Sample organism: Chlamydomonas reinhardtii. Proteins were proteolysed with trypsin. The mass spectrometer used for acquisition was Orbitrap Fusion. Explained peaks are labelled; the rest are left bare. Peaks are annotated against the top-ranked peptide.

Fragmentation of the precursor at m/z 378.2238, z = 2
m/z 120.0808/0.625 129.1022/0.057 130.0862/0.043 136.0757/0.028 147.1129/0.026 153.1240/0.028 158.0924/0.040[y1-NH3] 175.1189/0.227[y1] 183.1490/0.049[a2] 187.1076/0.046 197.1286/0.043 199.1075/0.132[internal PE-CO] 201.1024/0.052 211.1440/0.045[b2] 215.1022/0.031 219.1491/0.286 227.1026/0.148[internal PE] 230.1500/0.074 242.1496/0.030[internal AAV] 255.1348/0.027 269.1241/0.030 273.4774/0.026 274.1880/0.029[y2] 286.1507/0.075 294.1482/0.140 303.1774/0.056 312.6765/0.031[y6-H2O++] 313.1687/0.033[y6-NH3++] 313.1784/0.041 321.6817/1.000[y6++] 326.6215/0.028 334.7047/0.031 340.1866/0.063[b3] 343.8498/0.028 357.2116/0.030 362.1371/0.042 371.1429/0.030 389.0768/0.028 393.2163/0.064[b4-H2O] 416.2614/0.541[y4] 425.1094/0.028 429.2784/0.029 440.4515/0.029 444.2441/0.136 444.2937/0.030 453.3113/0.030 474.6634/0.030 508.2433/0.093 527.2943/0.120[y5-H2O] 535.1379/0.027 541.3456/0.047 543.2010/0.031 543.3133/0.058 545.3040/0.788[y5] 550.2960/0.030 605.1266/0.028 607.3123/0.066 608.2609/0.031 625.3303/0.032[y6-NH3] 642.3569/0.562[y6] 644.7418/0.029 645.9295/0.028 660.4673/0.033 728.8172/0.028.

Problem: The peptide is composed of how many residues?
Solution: Number of residues: 7.

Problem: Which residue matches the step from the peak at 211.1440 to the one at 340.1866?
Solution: They sit 129.0426 apart, and that matches glutamate (E) (residue mass 129.0426).

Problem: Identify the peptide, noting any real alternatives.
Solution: LPEAAVR (0.99)

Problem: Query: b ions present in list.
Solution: b2 and b3.